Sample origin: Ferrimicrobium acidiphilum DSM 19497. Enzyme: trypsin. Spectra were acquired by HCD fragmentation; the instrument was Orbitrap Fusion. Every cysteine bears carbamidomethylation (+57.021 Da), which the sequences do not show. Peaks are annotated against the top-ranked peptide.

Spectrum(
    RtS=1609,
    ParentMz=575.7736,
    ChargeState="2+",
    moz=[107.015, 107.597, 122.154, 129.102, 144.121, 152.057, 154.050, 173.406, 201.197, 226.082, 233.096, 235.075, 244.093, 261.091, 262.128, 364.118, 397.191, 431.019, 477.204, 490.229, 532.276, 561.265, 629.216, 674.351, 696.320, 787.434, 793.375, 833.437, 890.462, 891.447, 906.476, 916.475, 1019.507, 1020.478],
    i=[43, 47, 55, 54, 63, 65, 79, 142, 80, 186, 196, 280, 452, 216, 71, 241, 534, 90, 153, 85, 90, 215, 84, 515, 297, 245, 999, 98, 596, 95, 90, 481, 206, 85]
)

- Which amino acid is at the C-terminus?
  The residue is arginine (R).

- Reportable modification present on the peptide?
  Yes, report oxidation on M2.

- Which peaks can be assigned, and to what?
  490.229 y4
561.265 y5 +A
674.351 y6 +I
787.434 y7 +I
916.475 y8 +E
235.075 b2 +SM(ox)
364.118 b3 +E
477.204 b4 +I

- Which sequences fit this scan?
  SM(ox)EIIAEEGR
Confidence in the match: almost certain
Likely also present: MEGTSIEEVR (2+), giving b2 261.091, y4 532.276, y7 833.437, y8 890.462, y9 1019.507